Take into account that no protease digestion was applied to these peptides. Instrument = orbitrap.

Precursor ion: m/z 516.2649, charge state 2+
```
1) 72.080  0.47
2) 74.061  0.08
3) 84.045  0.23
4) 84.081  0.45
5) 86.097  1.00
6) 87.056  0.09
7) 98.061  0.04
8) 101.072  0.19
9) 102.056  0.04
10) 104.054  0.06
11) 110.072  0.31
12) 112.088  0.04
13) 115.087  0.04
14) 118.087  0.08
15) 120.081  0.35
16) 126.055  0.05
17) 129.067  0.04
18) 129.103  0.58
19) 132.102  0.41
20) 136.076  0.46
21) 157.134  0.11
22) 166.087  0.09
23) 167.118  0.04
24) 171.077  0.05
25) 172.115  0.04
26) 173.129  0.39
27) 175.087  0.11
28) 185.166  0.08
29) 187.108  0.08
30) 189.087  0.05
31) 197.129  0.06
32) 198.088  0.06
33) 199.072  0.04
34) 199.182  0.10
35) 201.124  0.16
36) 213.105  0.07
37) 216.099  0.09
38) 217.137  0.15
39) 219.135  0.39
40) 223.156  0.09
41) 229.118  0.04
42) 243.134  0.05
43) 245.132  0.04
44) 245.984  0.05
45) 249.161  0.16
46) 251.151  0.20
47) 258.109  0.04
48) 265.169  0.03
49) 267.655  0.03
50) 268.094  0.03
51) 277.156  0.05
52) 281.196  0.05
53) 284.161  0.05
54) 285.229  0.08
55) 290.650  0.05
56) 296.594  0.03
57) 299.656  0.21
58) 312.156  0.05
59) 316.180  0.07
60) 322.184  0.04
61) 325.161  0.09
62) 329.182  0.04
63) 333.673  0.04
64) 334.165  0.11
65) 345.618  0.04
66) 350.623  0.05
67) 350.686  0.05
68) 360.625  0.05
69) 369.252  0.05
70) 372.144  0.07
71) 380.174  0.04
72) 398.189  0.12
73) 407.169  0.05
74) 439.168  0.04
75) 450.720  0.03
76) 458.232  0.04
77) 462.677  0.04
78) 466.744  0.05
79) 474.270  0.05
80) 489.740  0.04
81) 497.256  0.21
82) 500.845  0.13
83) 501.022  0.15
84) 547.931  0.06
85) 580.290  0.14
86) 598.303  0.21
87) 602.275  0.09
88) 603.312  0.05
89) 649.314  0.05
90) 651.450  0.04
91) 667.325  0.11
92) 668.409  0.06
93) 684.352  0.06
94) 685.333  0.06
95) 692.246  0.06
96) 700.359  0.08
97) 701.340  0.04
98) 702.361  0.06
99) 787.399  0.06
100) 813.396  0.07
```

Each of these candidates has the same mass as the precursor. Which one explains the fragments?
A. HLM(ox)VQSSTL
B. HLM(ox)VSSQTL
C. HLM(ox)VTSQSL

Candidate C: HLM(ox)VTSQSL. The b and y ions that match come to 5 for A, 5 for B and 10 for C.

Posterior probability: 0.99
Peak annotations: imm V at 72.080, imm T at 74.061, imm Q-NH3 at 84.045, imm L/I at 86.097, imm Q at 101.072, imm M at 104.054, imm H at 110.072, y1 at 132.102, y2-H2O at 201.124, y2 at 219.135, a2 at 223.156, b2 at 251.151, b5-H2O²⁺ at 290.650, b5²⁺ at 299.656, y3-H2O at 329.182, b6-H2O²⁺ at 334.165, b3-H2O at 380.174, b3 at 398.189, b8²⁺ at 450.720, b4 at 497.256, b5-H2O at 580.290, b5 at 598.303, b6-H2O at 667.325, b6 at 685.333, b7 at 813.396